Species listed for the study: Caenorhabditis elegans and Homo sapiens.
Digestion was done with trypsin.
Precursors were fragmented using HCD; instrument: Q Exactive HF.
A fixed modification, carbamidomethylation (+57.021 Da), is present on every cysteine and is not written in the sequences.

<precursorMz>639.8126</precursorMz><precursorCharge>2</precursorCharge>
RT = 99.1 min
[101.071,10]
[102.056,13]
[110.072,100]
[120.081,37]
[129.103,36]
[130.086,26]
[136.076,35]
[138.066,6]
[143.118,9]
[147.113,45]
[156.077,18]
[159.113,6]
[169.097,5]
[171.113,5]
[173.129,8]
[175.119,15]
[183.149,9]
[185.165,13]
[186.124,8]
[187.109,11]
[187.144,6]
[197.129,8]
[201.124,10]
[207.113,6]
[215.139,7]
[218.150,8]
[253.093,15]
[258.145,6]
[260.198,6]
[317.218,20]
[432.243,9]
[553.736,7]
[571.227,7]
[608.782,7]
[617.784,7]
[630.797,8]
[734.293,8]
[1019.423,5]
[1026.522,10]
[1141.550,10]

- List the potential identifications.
  HN[Deamidated]GFNYIDGLK [0.99]

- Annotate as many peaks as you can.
  147.113,y1
260.198,y2
317.218,y3
432.243,y4
1026.522,y9
1141.550,y10
253.093,b2
571.227,b5
734.293,b6
1019.423,b9
129.103,y1-H2O
130.086,y1-NH3
630.797,precursor-H2O++
143.118,internal-GL-CO
171.113,internal-GL
110.072,imm H
120.081,imm F
136.076,imm Y

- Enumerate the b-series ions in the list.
  b2, b5, b6 and b9.

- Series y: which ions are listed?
  y1, y2, y3, y4, y9 and y10.

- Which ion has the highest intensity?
  That's imm H at m/z 110.072, in other words the immonium ion of histidine.

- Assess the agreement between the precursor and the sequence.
  Using the theoretical m/z of 639.8093, one obtains an error of +5.2 ppm.